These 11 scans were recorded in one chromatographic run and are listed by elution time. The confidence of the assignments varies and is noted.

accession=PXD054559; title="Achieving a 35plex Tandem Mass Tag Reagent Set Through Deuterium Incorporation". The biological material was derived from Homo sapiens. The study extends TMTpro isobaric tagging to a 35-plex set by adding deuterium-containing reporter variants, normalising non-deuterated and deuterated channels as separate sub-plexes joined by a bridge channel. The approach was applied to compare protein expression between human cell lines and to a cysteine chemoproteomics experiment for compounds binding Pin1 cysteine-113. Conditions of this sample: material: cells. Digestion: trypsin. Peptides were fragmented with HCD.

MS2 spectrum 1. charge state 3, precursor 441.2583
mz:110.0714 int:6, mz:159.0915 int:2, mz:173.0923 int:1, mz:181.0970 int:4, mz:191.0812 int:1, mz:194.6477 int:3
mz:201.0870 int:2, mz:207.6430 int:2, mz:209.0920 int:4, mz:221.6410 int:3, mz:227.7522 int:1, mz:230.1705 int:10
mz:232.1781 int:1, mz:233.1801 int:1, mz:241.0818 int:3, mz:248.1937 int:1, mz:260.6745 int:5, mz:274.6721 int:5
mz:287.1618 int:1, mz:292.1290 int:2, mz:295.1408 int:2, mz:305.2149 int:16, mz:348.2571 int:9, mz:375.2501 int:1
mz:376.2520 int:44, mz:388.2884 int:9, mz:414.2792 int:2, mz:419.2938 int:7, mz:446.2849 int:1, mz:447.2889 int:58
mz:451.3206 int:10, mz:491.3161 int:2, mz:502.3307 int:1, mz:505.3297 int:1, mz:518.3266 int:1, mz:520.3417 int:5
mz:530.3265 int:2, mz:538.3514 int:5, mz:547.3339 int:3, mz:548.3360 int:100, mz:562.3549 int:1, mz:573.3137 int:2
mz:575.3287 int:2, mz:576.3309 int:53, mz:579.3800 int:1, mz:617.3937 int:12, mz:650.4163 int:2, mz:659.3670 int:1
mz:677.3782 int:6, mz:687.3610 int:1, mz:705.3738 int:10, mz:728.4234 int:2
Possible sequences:
* [TMTpro]-AAEEPS[Dehydrated]K[TMTpro] (prob. 90%)
Intensity explained: 79%
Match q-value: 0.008
Assignments: y1 at 451.3206 | y2 at 520.3417 | y2++ at 260.6745 | y3 at 617.3937 | b1 at 376.2520 | b2 at 447.2889 | b3 at 576.3309 | b4 at 705.3738 | y2-H2O at 502.3307 | y4-H2O at 728.4234 | b4-H2O at 687.3610 | a1 at 348.2571 | a2 at 419.2938 | a3 at 548.3360 | a4 at 677.3782 | internal-AE-CO at 173.0923 | internal-AE at 201.0870 | tag ion at 305.2149

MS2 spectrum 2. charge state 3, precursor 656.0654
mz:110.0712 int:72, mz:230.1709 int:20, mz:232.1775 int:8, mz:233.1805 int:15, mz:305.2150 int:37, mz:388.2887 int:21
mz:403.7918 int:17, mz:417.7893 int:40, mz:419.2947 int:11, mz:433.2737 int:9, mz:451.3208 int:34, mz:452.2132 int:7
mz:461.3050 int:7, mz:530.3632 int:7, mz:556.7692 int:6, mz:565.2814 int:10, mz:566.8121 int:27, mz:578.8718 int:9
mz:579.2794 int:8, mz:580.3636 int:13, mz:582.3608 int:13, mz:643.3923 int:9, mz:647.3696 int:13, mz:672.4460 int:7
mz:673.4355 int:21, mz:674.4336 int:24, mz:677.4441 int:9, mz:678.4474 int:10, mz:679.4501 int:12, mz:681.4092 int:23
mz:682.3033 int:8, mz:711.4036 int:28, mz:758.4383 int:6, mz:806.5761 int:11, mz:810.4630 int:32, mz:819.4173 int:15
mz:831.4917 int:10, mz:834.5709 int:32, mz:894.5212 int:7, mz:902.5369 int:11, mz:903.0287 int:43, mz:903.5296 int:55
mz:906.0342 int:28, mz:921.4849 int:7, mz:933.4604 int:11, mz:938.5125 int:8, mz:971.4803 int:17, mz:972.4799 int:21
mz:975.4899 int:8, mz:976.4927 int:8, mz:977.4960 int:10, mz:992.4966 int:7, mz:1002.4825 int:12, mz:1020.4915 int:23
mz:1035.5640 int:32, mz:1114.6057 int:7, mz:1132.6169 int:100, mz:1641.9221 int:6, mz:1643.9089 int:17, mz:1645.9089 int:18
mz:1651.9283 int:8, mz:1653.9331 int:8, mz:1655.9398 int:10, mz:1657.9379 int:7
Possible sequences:
* [TMTpro]-PK[TMTpro]PPQETEK[TMTpro] (prob. 99%)
Intensity explained: 35%
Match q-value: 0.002
Assignments: y1 at 451.3208 | y2 at 580.3636 | y3 at 681.4092 | y5 at 938.5125 | y6 at 1035.5640 | y7 at 1132.6169 | y7++ at 566.8121 | b2 at 834.5709 | b2++ at 417.7893 | b5++ at 578.8718 | b6++ at 643.3923 | b8++ at 758.4383 | y5-NH3 at 921.4849 | y7-H2O at 1114.6057 | a2 at 806.5761 | internal-PPQE at 452.2132 | internal-PPQETE at 682.3033 | tag ion at 305.2150

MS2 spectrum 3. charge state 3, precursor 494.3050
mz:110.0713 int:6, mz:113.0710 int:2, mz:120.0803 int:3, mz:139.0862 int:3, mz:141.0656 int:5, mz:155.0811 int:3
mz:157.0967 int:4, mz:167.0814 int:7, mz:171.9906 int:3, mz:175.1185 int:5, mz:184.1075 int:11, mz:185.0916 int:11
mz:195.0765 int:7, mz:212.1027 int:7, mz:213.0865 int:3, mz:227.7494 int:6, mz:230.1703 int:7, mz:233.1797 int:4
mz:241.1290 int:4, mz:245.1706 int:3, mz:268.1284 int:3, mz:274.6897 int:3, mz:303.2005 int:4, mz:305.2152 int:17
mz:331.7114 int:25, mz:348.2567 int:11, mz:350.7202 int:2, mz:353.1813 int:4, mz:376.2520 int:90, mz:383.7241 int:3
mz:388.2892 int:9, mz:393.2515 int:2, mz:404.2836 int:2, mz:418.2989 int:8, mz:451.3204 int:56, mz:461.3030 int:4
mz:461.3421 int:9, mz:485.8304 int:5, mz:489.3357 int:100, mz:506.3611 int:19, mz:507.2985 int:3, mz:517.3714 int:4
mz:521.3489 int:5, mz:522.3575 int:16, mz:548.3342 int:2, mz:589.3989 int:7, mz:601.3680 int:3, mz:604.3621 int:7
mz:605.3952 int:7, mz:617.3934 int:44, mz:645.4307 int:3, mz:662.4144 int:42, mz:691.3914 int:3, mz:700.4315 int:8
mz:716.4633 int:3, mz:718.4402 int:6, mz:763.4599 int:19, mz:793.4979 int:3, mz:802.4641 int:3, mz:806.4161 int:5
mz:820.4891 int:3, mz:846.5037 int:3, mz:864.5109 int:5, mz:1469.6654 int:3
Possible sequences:
* [TMTpro]-ALQTTGT[Dehydrated]AK[TMTpro] (prob. 90%)
Intensity explained: 71%
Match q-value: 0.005
Assignments: y1 at 451.3204 | y2 at 522.3575 | y3 at 605.3952 | y3++ at 303.2005 | y4 at 662.4144 | y4++ at 331.7114 | y5 at 763.4599 | y6 at 864.5109 | b1 at 376.2520 | b2 at 489.3357 | b3 at 617.3934 | b4 at 718.4402 | y6-H2O at 846.5037 | b4-H2O at 700.4315 | b5-NH3 at 802.4641 | a1 at 348.2567 | a2 at 461.3421 | a3 at 589.3989 | internal-GT[Dehydrated]-CO at 113.0710 | internal-GT[Dehydrated] at 141.0656 | internal-T[Dehydrated]A at 155.0811 | internal-GT[Dehydrated]A at 212.1027 | tag ion at 305.2152

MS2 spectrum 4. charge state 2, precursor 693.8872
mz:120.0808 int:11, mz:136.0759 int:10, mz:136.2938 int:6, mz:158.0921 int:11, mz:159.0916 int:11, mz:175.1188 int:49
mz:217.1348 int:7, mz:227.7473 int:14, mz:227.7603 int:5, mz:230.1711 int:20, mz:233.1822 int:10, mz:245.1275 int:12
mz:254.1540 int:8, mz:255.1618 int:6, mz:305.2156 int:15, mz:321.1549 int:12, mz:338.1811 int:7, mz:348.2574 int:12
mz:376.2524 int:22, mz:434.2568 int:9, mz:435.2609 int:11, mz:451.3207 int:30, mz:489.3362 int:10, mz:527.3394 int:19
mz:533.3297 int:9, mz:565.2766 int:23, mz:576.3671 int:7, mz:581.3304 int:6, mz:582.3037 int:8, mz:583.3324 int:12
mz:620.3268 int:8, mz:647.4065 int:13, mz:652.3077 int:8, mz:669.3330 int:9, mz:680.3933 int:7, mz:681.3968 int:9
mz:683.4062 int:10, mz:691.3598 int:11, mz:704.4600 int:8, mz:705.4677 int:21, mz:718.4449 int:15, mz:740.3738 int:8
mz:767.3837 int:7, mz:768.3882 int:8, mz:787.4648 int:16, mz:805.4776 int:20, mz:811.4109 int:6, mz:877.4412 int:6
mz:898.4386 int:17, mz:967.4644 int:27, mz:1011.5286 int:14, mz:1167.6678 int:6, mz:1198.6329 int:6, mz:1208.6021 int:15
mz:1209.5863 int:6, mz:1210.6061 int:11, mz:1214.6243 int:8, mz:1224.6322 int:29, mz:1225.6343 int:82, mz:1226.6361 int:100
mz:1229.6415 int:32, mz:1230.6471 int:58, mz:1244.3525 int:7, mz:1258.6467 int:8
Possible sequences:
* [TMTpro]-ALSAASPFYR (prob. 99%)
Intensity explained: 32%
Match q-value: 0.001
Specificity: one end was not made by the enzyme
Assignments: y1 at 175.1188 | y2 at 338.1811 | y4 at 582.3037 | y5 at 669.3330 | y6 at 740.3738 | y7 at 811.4109 | y8 at 898.4386 | y9 at 1011.5286 | b1 at 376.2524 | b2 at 489.3362 | b3 at 576.3671 | b4 at 647.4065 | b5 at 718.4449 | b6 at 805.4776 | y1-NH3 at 158.0921 | y2-NH3 at 321.1549 | y4-NH3 at 565.2766 | y5-NH3 at 652.3077 | b6-H2O at 787.4648 | a1 at 348.2574 | Imm-F at 120.0808 | Imm-Y at 136.0759 | tag ion at 305.2156

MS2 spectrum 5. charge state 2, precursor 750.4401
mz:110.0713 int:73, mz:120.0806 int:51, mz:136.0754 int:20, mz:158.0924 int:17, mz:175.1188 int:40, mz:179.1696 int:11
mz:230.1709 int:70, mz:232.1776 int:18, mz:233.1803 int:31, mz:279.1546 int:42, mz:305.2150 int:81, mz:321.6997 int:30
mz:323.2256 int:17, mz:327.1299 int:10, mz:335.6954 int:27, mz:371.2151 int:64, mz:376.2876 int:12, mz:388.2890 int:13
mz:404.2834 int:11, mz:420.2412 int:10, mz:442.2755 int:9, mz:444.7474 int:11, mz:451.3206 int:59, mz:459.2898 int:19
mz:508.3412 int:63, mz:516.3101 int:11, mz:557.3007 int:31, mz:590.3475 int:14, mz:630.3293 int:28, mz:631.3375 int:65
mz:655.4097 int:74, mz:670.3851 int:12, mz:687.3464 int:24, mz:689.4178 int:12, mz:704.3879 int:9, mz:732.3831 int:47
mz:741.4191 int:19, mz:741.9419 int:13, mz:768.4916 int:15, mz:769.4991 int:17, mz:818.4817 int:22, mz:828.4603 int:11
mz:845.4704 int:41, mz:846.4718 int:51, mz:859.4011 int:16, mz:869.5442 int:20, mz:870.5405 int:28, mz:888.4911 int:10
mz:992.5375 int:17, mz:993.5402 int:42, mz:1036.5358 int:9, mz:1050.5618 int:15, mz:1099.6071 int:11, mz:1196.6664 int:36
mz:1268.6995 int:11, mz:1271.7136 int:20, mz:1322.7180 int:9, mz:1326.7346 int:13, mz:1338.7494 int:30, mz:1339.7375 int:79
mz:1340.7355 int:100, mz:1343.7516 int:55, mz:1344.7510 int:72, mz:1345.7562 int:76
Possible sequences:
* [TMTpro]-PGGDTIFGK[TMTpro] (prob. 99%)
Intensity explained: 29%
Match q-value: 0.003
Assignments: y1 at 451.3206 | y2 at 508.3412 | y3 at 655.4097 | y4 at 768.4916 | y5 at 869.5442 | b2 at 459.2898 | b3 at 516.3101 | b4 at 631.3375 | b5 at 732.3831 | b6 at 845.4704 | b7 at 992.5375 | a5 at 704.3879 | Imm-F at 120.0806 | tag ion at 305.2150

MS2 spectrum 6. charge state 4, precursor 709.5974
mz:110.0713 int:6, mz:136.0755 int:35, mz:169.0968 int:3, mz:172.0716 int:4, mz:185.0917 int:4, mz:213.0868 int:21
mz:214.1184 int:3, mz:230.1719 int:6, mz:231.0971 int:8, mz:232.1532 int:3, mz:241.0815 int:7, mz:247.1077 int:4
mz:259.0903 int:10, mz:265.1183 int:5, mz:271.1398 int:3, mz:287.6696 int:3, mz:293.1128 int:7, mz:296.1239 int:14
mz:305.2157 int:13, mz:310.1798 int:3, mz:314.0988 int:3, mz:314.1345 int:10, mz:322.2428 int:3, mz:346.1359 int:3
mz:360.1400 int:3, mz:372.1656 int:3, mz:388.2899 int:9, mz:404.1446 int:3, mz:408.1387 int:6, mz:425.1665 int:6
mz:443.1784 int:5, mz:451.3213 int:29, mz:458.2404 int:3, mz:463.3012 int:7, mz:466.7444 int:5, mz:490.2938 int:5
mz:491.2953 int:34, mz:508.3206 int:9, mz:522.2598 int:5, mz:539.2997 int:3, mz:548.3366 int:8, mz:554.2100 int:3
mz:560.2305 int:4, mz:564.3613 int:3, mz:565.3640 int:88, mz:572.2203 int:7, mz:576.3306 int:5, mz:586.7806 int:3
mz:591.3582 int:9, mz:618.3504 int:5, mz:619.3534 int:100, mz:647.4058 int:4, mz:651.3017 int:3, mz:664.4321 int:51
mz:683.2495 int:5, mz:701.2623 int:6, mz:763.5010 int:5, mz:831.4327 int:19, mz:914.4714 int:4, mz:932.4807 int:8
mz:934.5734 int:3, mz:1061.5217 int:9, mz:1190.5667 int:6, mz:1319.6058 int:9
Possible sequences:
* [TMTpro]-WQPDTEEEYEDSSGNVVNK[TMTpro] with an M+1 precursor (prob. 99%)
Intensity explained: 83%
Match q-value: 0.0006
Assignments: y1 at 451.3213 | y2 at 565.3640 | y3 at 664.4321 | y4 at 763.5010 | y6 at 934.5734 | b1 at 491.2953 | b2 at 619.3534 | b4 at 831.4327 | b5 at 932.4807 | b6 at 1061.5217 | b7 at 1190.5667 | b8 at 1319.6058 | y2-NH3 at 548.3366 | y3-NH3 at 647.4058 | b5-H2O at 914.4714 | a1 at 463.3012 | a2 at 591.3582 | internal-GN at 172.0716 | internal-PD-CO at 185.0917 | internal-PD at 213.0868 | internal-NV at 214.1184 | internal-TE at 231.0971 | internal-EE-H2O at 241.0815 | internal-EE at 259.0903 | internal-EY-CO at 265.1183 | internal-GNV at 271.1398 | internal-EY at 293.1128 | internal-PDT-H2O at 296.1239 | internal-PDT at 314.1345 | internal-SSGN at 346.1359 | internal-TEE at 360.1400 | internal-YED at 408.1387 | internal-PDTE at 443.1784 | internal-PDTEE at 572.2203 | internal-PDTEEE at 701.2623 | Imm-Y at 136.0755 | tag ion at 305.2157

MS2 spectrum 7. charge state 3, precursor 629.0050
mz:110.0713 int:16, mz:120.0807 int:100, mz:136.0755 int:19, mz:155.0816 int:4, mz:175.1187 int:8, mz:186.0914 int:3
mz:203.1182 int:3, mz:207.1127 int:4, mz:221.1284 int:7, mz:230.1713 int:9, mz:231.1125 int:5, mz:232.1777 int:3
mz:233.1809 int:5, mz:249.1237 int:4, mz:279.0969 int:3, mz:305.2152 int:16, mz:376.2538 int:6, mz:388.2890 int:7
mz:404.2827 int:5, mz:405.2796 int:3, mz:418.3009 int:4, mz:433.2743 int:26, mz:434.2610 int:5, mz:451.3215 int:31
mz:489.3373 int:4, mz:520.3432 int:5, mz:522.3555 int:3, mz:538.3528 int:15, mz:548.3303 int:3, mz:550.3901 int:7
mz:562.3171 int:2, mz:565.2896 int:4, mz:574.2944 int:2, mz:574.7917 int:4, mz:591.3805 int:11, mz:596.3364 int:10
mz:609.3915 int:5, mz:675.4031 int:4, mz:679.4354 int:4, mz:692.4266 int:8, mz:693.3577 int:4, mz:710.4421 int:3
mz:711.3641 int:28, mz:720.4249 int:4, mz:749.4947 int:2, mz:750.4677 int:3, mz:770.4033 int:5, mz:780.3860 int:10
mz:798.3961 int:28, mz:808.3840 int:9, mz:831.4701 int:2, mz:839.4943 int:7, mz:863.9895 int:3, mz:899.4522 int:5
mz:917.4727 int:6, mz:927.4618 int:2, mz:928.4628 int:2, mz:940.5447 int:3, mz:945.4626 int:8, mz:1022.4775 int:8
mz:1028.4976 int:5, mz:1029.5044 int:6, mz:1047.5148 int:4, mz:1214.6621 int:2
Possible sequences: unidentified

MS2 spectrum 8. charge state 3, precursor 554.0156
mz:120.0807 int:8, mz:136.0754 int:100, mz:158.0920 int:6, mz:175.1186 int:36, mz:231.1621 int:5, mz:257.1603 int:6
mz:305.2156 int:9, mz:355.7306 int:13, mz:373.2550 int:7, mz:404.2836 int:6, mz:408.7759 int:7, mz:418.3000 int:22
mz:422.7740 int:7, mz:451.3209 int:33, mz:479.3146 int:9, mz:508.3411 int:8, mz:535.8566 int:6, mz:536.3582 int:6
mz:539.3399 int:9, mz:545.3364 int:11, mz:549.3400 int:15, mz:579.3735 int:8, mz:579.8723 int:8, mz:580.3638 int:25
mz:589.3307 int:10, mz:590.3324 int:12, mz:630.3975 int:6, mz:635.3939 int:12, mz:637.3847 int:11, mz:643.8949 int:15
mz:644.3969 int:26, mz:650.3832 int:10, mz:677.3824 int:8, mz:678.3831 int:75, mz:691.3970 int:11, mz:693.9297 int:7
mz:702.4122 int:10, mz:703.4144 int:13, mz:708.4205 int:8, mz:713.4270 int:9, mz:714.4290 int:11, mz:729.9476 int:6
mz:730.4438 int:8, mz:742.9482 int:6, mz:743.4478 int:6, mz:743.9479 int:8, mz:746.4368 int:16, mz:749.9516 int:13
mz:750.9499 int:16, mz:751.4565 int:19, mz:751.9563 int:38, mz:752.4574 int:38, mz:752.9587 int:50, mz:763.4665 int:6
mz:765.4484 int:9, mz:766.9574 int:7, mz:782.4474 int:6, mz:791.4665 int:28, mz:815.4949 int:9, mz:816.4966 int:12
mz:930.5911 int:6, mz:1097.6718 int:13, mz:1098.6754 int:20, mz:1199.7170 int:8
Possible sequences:
* [TMTpro]-RTPAILISEVVR with an M+2 precursor (prob. 90%)
Intensity explained: 18%
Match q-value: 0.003
Assignments: y1 at 175.1186 | y3 at 373.2550 | y5 at 589.3307 | y6 at 702.4122 | y7 at 815.4949 | b1++ at 231.1621 | b4 at 730.4438 | y1-NH3 at 158.0920 | y2-NH3 at 257.1603 | b2-NH3 at 545.3364 | b4-NH3 at 713.4270 | tag ion at 305.2156 | y5 iso1 at 590.3324 | y6 iso1 at 703.4144 | b4-NH3 iso1 at 714.4290 | y7 iso1 at 816.4966

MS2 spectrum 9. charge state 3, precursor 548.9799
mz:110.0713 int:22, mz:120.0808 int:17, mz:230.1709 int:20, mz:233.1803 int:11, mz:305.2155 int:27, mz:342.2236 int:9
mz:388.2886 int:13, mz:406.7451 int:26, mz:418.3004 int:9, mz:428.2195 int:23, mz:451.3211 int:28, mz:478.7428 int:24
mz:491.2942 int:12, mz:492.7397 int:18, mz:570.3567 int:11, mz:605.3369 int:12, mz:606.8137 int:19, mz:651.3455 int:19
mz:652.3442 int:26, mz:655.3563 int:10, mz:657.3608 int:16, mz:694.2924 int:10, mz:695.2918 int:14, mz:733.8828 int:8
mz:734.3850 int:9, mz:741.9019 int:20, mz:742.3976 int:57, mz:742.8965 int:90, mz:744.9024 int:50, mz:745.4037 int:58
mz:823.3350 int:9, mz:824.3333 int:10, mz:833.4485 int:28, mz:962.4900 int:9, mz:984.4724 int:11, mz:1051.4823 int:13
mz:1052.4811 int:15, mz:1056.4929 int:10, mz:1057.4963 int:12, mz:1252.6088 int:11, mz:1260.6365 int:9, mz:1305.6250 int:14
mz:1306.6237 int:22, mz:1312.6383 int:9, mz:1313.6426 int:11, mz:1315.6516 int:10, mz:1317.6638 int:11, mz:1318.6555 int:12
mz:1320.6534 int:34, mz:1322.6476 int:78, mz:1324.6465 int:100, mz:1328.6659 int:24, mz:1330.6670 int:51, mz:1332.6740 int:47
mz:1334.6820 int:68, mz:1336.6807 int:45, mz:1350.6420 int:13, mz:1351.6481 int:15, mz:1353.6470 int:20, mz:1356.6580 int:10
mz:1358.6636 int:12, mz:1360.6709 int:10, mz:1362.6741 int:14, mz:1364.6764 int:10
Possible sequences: no peptide assigned

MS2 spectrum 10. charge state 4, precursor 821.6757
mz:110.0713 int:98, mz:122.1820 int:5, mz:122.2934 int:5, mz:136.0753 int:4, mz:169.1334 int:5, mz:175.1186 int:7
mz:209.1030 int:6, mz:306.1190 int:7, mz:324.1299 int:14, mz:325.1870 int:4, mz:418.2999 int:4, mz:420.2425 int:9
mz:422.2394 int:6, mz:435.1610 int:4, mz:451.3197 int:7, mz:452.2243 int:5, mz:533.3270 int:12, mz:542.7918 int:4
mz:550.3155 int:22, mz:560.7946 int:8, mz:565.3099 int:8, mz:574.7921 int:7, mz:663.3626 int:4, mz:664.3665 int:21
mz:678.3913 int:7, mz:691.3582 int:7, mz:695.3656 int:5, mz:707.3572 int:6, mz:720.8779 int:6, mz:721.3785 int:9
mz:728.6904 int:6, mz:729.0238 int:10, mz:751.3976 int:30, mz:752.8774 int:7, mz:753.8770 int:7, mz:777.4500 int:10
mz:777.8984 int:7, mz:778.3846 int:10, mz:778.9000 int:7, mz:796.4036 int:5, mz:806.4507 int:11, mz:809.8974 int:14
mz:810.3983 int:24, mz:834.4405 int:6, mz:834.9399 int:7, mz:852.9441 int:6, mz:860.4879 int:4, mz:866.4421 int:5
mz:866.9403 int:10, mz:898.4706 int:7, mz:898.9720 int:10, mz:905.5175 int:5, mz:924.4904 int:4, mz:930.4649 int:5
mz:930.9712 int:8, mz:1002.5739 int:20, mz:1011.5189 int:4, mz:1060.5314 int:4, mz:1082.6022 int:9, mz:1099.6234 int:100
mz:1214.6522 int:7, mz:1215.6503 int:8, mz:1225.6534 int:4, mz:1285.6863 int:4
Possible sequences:
* [TMTpro]-DLMLM[Oxidation]SHLQDNIQHADPPVQILYNR with an M+2 precursor (prob. 98%)
Intensity explained: 71%
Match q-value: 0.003
Assignments: y1 at 175.1186 | y3 at 452.2243 | y4 at 565.3099 | y5 at 678.3913 | y6 at 806.4507 | y7 at 905.5175 | y8 at 1002.5739 | y9 at 1099.6234 | y9++ at 550.3155 | y10 at 1214.6522 | y11 at 1285.6863 | b1 at 420.2425 | b2 at 533.3270 | b3 at 664.3665 | b4 at 777.4500 | b5 at 924.4904 | b6 at 1011.5189 | b7++ at 574.7921 | b9++ at 695.3656 | b10++ at 752.8774 | b11++ at 809.8974 | b12++ at 866.4421 | b13++ at 930.4649 | y9-NH3 at 1082.6022 | b5-CH4SO at 860.4879 | internal-HA at 209.1030 | internal-HAD at 324.1299 | internal-PVQ at 325.1870 | internal-PPVQ at 422.2394 | Imm-H at 110.0713 | Imm-Y at 136.0753 | b11++ iso1 at 810.3983 | b12++ iso1 at 866.9403 | b13++ iso1 at 930.9712 | y10 iso1 at 1215.6503

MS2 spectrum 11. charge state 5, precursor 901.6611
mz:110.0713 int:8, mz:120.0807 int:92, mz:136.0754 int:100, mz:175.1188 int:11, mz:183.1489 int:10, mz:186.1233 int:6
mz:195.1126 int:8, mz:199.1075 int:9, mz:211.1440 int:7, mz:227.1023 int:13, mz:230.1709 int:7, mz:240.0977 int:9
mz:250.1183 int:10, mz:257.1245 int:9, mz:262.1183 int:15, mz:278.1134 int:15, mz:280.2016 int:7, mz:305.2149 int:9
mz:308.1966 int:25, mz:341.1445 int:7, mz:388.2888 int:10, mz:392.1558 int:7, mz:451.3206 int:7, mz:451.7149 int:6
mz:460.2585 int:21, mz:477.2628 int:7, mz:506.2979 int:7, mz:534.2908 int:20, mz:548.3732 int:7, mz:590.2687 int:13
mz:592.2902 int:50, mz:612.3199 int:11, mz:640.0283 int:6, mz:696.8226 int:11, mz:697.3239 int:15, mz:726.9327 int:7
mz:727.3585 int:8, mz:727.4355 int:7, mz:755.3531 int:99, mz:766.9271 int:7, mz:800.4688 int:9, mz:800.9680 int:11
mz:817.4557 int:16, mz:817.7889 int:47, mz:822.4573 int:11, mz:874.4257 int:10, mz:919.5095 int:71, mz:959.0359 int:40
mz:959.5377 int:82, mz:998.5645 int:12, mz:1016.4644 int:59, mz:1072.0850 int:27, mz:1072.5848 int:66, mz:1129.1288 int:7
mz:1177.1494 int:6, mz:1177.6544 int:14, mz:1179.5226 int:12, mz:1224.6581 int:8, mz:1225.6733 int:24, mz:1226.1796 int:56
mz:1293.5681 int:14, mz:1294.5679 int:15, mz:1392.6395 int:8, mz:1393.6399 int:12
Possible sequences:
* [TMTpro]-GDDYFNYNVQQTSTNPPLPEPGYFTK[TMTpro]PPIAAHASR with an M+3 precursor (prob. 75%)
* [TMTpro]-GDDYFNYNVQQTSTN[Deamidated]PPLPEPGYFTK[TMTpro]PPIAAHASR with an M+2 precursor (prob. 15%)
A deamidated peptide is hard to tell from a heavier isotope of the unmodified one.
Assignments (first sequence): y1 at 175.1188 | y6 at 612.3199 | y8 at 822.4573 | y9 at 919.5095 | y9++ at 460.2585 | y11++ at 726.9327 | y12++ at 800.4688 | y15++ at 959.0359 | y17++ at 1072.0850 | y19++ at 1177.1494 | y20++ at 1225.6733 | y20+++ at 817.4557 | b2 at 477.2628 | b3 at 592.2902 | b4 at 755.3531 | b6 at 1016.4644 | b7 at 1179.5226 | b8 at 1293.5681 | b9 at 1392.6395 | a4 at 727.3585 | internal-PL-CO at 183.1489 | internal-PP at 195.1126 | internal-PE-CO at 199.1075 | internal-PL at 211.1440 | internal-PE at 227.1023 | internal-NY-CO at 250.1183 | internal-QQ at 257.1245 | internal-FN at 262.1183 | internal-NY at 278.1134 | internal-PPL at 308.1966 | internal-NYN at 392.1558 | internal-PPLPE at 534.2908 | internal-PGYFTK[TMTpro] at 998.5645 | Imm-H at 110.0713 | Imm-F at 120.0807 | Imm-Y at 136.0754 | tag ion at 305.2149 | y11++ iso1 at 727.4355 | y12++ iso1 at 800.9680 | y20+++ iso1 at 817.7889 | y15++ iso1 at 959.5377 | y17++ iso1 at 1072.5848 | y19++ iso1 at 1177.6544 | y20++ iso1 at 1226.1796 | b8 iso1 at 1294.5679 | b9 iso1 at 1393.6399